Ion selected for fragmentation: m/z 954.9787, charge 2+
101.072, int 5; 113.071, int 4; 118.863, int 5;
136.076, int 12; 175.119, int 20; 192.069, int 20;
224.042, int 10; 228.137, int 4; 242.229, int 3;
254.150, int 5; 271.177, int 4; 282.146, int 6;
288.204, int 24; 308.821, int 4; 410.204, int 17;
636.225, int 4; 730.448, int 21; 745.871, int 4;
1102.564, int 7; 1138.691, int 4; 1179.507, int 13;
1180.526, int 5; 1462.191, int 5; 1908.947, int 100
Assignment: MYRENIGEADILSELR (90%)
Molecular formula: C81H133N23O28S | Monoisotopic mass: 1907.9411 Da | Share of listed intensity explained: 66% | Bonds covered: 4 of 15 | Protein match: Sulfite reductase [NADPH] hemoprotein beta-component (cysI, O32213) | Observed mass: 1907.943 Da | Order not shown by the fragments: M1-I6, G7-D10, I11-E14
Ion assignments: 136.076 is imm Y; 175.119 is y1; 271.177 is y2-NH3; 288.204 is y2; 730.448 is y6; 1102.564 is y10; 1179.507 is b10; 1908.947 is prec

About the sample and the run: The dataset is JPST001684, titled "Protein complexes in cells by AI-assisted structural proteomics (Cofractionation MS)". Material from Bacillus subtilis subsp. subtilis str. 168 was analysed. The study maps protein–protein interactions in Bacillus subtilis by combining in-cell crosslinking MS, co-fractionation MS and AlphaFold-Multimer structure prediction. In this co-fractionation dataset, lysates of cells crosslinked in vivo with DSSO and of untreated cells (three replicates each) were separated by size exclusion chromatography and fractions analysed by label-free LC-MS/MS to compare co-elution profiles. Conditions of this sample: strain: 168. Digestion: trypsin. For these measurements the instrument was Q Exactive.